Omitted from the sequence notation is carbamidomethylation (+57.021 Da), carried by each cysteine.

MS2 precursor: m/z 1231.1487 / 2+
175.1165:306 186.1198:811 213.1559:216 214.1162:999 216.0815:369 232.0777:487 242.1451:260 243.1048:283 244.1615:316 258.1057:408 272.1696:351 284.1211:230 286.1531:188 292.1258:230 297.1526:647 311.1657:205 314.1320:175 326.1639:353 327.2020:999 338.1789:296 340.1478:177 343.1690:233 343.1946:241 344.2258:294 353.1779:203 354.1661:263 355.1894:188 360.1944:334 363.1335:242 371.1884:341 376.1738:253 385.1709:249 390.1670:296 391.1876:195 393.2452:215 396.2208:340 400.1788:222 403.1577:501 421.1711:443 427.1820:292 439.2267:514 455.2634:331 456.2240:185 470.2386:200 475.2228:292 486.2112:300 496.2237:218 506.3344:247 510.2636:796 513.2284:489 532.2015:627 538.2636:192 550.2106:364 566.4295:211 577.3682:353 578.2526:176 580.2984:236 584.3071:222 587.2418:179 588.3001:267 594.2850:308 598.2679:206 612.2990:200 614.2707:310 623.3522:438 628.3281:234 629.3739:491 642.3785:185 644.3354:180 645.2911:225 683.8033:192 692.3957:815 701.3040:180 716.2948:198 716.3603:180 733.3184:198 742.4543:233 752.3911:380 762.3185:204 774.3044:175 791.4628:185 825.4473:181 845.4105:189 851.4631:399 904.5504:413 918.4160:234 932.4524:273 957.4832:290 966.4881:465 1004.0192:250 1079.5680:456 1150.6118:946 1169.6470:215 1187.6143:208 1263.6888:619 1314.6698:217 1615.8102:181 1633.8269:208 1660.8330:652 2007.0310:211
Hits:
1. NVLQPSSVDSQTAMVLVN(+0.98)AIVFK | fairly confident
Mods: deamidation on N18
Chemical formula: C109H181N27O35S
Precursor mass error: -4.3 ppm
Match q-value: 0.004
Source protein: Ovalbumin (SERPINB14, P01012)
Position in protein: 160-182
Taxon: Gallus gallus
Stretches of unproven order: N1-V2, P5-V8, D9-V15, V21-K23
Matched peaks:
- 214.12: b2
- 327.20: b3
- 393.25: y3
- 455.26: b4
- 506.33: y4
- 577.37: y5
- 692.40: y6
- 791.46: y7
- 825.45: b8
- 904.55: y8
- 1004.02: y19++
- 2007.03: y19

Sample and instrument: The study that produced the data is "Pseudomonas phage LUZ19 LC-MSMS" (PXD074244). Sample from Pseudomonas phage LUZ19. Enzyme used for proteolysis: trypsin. The mass spectrometer used for acquisition was impact II.